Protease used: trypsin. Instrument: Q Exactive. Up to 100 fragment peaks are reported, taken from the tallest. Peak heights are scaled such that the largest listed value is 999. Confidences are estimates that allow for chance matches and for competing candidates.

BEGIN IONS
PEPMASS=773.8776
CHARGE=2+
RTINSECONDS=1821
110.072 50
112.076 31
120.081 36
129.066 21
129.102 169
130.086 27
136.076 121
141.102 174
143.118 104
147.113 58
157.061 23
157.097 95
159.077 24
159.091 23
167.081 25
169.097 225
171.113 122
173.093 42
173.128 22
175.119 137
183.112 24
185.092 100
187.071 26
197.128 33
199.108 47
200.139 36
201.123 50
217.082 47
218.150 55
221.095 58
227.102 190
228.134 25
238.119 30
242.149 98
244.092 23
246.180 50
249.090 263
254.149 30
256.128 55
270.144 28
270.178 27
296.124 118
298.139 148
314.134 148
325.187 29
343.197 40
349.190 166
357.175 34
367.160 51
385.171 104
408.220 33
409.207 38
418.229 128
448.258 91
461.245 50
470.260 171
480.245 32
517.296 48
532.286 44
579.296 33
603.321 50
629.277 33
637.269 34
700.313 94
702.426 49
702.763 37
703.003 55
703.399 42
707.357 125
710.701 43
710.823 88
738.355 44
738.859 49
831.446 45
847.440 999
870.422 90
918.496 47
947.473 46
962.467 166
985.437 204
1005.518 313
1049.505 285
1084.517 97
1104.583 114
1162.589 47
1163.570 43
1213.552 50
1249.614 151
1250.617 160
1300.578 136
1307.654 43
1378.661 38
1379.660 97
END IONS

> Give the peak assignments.
y1 = 175.12 | y4 = 461.25 | y5 = 532.29 | y6 = 603.32 | y8 = 847.44 | y9 = 962.47 | y10 = 1049.51 | y11 = 1162.59 | y12 = 1249.61 | y13 = 1378.66 | y14++ = 738.36 | b2 = 169.10 | b3 = 298.14 | b4 = 385.17 | b7 = 700.31 | b4-H2O = 367.16 | b5-H2O = 480.25 | a2 = 141.10 | a3 = 270.14 | a4 = 357.18 | internal PES-H2O = 296.12 | internal PES = 314.13 | internal PESLSD = 629.28 | imm(F) = 120.08 | y14++ 13C = 738.86 | y12 13C = 1250.62

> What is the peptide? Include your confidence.
APESLSDPFAASAQR (confidence 0.99)

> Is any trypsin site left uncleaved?
None were missed.